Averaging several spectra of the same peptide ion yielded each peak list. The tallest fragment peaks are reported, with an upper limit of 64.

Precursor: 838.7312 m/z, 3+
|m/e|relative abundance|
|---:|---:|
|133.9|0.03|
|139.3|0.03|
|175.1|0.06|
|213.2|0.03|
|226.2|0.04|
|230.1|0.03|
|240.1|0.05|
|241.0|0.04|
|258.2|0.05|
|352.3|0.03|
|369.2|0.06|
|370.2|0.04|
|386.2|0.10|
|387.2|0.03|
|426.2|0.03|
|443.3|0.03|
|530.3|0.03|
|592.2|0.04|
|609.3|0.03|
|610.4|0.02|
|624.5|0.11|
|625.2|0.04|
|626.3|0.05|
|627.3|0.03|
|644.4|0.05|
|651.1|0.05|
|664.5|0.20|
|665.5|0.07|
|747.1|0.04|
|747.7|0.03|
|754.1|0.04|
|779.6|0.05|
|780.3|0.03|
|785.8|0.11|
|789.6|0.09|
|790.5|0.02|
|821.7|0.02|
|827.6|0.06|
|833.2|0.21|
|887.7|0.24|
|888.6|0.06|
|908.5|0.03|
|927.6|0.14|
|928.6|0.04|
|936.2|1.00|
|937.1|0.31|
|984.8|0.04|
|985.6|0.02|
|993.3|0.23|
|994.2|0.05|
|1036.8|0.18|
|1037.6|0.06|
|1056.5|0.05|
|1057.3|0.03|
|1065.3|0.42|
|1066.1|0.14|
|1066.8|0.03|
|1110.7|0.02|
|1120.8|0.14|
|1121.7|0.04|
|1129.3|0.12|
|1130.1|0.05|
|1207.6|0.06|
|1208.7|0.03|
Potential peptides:
  C[+57.0215]PQGSNPPVANNVRDEDYGVVAR | 99%
Chemical formula: C104H164N34O37S
Theoretical neutral mass: 2513.1717 Da
Backbone bonds with an ion: 13 of 22
Order not fixed by the main ion series: P8-V9, N11-D15, Y18-A22
Labelled peaks: 175.1 y1; 230.1 a2; 240.1 b2-H2O; 258.2 b2; 369.2 b3-NH3; 386.2 b3; 387.2 b3 13C; 443.3 b4; 530.3 b5; 624.5 y17^3+; 626.3 b6-H2O; 644.4 b6; 664.5 y6; 665.5 y6 13C; 754.1 y13^2+; 779.6 y7; 785.8 y22^3+; 789.6 y14^2+; 833.2 precursor-H2O^3+; 887.7 y16^2+; 908.5 y8; 936.2 y17^2+; 993.3 y18^2+; 1036.8 y19^2+; 1065.3 y20^2+; 1129.3 y21^2+

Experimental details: The sample comes from Zea mays. The technique used to fragment the peptides was HCD. Expect fragment mass errors of up to 0.5 m/z.